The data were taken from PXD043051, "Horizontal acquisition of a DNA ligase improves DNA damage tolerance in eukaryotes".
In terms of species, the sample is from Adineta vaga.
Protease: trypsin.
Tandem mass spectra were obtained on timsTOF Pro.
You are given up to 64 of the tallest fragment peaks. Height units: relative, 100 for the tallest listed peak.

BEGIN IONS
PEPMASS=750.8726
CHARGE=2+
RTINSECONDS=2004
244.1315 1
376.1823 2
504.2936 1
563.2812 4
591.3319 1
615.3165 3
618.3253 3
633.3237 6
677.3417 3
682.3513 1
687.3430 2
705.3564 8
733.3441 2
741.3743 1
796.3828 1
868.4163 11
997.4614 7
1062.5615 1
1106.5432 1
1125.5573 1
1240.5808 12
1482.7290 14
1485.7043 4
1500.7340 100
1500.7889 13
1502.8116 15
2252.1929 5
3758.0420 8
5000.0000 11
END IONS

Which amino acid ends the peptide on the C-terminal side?
Arginine [R].

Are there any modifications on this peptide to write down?
None.

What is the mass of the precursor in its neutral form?
Neutral mass: 1499.731 Da; formula: (m/z − 1.00728) × 2.

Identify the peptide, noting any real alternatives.
FLDKEYSSENLR
Assignment confidence: very strong

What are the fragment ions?
mz,ion
376.1823,b3
563.2812,y9(2+)
615.3165,b5-H2O
618.3253,y5
633.3237,b5
677.3417,y11(2+)
687.3430,y6-H2O
705.3564,y6
796.3828,b6
868.4163,y7
997.4614,y8
1125.5573,y9
1240.5808,y10
1500.7340,precursor

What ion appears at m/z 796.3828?
The signal at m/z 796.3828 is annotated b6: the first 6 residues (FLDKEY), charge 1+.

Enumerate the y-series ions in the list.
y5, y6, y7, y8, y9, y10 and y11.

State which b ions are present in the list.
b3, b5 and b6.

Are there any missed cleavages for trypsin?
n = 1; after K4.